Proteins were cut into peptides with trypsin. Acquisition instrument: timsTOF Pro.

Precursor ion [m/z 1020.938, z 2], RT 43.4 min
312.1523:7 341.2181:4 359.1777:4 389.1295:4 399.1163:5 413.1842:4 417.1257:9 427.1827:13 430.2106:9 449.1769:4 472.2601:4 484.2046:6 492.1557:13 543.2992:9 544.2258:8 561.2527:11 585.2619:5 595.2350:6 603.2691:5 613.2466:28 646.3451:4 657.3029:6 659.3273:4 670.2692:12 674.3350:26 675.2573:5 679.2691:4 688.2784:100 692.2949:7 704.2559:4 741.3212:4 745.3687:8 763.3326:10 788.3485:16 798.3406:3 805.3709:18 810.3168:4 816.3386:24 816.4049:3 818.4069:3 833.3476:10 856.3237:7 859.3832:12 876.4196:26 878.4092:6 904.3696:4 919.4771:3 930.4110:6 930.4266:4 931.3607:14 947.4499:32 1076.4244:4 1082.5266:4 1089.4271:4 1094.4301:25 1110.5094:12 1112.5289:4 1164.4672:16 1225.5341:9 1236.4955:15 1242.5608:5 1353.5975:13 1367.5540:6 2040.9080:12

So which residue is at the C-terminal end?
G (glycine).

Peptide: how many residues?
A total of 19 residues.

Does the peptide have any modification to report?
No, nothing to report.

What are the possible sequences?
#1 ILNMAMMAAYDQPVDDGEG (confidence 99%)

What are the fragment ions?
312.1523  int PVD
341.2181  b3
417.1257  int DDGE
427.1827  int PVDD
430.2106  int LNMA
472.2601  b4
484.2046  int PVDDG
492.1557  y5
543.2992  b5
613.2466  int PVDDGE
646.3451  a6
657.3029  b6-17
670.2692  y7-18
674.3350  b6
688.2784  y7
788.3485  b7-17
798.3406  y8-18
805.3709  b7
816.3386  y8
859.3832  b8-17
876.4196  b8
930.4266  b9-17
931.3607  y9
947.4499  b9
1076.4244  y10-18
1094.4301  y10
1110.5094  b10
1225.5341  b11
1236.4955  y12
1353.5975  b12
1367.5540  y13